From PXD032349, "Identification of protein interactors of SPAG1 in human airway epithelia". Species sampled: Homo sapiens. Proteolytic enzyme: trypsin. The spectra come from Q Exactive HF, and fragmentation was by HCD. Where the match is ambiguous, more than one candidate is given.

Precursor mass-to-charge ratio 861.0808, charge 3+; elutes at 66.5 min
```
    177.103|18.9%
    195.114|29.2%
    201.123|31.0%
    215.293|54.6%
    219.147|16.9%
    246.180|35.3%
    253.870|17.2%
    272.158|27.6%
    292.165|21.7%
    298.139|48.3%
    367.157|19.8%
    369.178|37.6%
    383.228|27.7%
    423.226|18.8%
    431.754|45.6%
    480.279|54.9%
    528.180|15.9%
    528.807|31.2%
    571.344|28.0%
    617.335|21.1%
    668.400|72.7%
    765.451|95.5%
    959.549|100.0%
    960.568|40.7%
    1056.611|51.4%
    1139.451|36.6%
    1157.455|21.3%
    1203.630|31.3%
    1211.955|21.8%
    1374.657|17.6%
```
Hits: {"GEDGDGEPEGTLPAEAPPPPPPVEVK": 0.90}
Mods: none
Monoisotopic mass: 2580.2231 Da
Precursor mass error: -1.0 ppm
Explained intensity: 72%
Bond coverage: 8 of 25
Precursor neutral mass: 2580.221 Da
Matched peaks: PP internal = 195.114, y_2 = 246.180, GTL internal = 272.158, PPP internal = 292.165, PAE internal = 298.139, PAEA internal = 369.178, y_7^2 = 383.228, PPVE internal = 423.226, y_8^2 = 431.754, y_9^2 = 480.279, y_10^2 = 528.807, y_5 = 571.344, y_6 = 668.400, y_7 = 765.451, y_9 = 959.549, y_10 = 1056.611, b_12-18 = 1139.451, b_12 = 1157.455